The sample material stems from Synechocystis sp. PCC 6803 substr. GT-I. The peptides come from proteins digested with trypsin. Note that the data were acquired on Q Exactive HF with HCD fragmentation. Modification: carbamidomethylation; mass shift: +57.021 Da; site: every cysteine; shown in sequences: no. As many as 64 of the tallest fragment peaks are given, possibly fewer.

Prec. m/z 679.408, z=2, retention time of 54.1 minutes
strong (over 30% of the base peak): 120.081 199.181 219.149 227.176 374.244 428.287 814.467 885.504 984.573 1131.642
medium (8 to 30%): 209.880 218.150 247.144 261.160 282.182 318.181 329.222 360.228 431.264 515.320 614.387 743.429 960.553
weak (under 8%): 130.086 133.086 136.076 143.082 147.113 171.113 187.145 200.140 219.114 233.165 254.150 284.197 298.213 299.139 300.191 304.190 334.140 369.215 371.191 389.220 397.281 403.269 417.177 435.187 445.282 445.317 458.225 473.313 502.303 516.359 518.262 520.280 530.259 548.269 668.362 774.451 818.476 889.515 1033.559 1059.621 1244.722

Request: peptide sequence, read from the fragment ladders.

Charge 2+ and m/z 679.408 put the neutral mass of the precursor at 1356.801 Da.

y series (read from the C-terminus; start 19.018, water plus a proton):
y1 147.113: +128.095 = K
y2 218.150: +71.037 = A
y4 428.287: +210.137 = tentatively L/I + P, order unknown
y5 515.320: +87.033 = S
y6 614.387: +99.067 = V
y7 743.429: +129.042 = E
y8 814.467: +71.038 = A
y9 885.504: +71.037 = A
y10 984.573: +99.069 = V
y11 1131.642: +147.069 = F
y12 1244.722: +113.080 = L/I
Delta (MH+ - last y): 113.09 = L/I

b ladder from the N-terminus, baseline proton = 1.007:
b2 227.176: +226.169 = tentatively L/I + L/I
b3 374.244: +147.068 = F
b4 473.313: +99.069 = V

Sequence with mass gaps: LLFVAAEVS[gap 210.137]AK. Mass does not tell L from I, so L stands for either.

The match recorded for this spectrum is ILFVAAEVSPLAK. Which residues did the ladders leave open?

210.137 = PL (calculated 210.137)
The peptide's calculated mass is 1356.802 Da.

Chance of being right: 99%
Identified fragments:
- immonium F, 120.081
- y1-NH3, 130.086
- int. AA, 143.082
- y1, 147.113
- int. VA, 171.113
- a2, 199.181
- y2-H2O, 200.140
- y2, 218.150
- int. FV-CO, 219.149
- b2, 227.176
- int. LF-CO, 233.165
- int. FV, 247.144
- int. LF, 261.160
- int. PLA, 282.182
- int. FVA, 318.181
- int. LFV, 360.228
- int. SPLA, 369.215
- int. VAAE, 371.191
- b3, 374.244
- int. FVAA, 389.220
- y4, 428.287
- int. LFVA, 431.264
- a4, 445.317
- b4, 473.313
- y5, 515.320
- y6, 614.387
- y7, 743.429
- y8, 814.467
- y9, 885.504
- y10, 984.573
- y11, 1131.642
- y12, 1244.722
Apparently also in the isolation window: VSLVAAFSPQLVK/2 at m/z 679.91, with b3 300.191, y7 818.476, y8 889.515, y9 960.553, y10 1059.621